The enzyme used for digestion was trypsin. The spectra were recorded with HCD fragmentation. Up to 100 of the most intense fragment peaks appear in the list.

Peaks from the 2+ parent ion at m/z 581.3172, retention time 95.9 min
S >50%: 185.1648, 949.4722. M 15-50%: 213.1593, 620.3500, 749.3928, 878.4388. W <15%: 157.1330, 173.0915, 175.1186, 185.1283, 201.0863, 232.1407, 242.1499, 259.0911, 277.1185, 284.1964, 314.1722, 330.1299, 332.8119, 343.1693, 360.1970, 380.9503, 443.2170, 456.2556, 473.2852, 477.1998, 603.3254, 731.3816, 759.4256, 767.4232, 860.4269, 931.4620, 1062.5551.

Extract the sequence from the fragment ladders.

The precursor at m/z 581.3172, charge 2+, has a neutral mass of 1160.620 Da.

The y ions, taken from the C-terminus, build up from water plus a proton (19.018):
y1 175.1186: +156.1008 = R
y2 232.1407: +57.0221 = G
y3 360.1970: +128.0563 = Q
y4 473.2852: +113.0882 = L/I
y5 620.3500: +147.0648 = F
y6 749.3928: +129.0428 = E
y7 878.4388: +129.0460 = E
y8 949.4722: +71.0334 = A
y9 1062.5551: +113.0829 = L/I
Interval from the last y ion to the full peptide (MH+): 99.07 = V

From the N-terminus, the b series, with one proton (1.007) as its origin:
b2 213.1593: +212.1520 = perhaps L/I + V (order unknown)
b3 284.1964: +71.0371 = A

The matching sequence is VLAEEFIQGR, which has a calculated mass of 1160.619 Da. The steps do not tell L from I, so the letters chosen there are not shown by the ladders.

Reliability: 99%
Identified fragments: internal-LA-CO 157.1330, internal-AE-CO 173.0915, y1 175.1186, internal-LA 185.1283, a2 185.1648, internal-AE 201.0863, b2 213.1593, y2 232.1407, internal-IQ 242.1499, internal-EE 259.0911, internal-EF 277.1185, b3 284.1964, internal-LAE 314.1722, internal-AEE 330.1299, y3-NH3 343.1693, y3 360.1970, y4-NH3 456.2556, y4 473.2852, internal-AEEF 477.1998, y5-NH3 603.3254, y5 620.3500, y6-H2O 731.3816, y6 749.3928, y7-H2O 860.4269, y7 878.4388, y8-H2O 931.4620, y8 949.4722, y9 1062.5551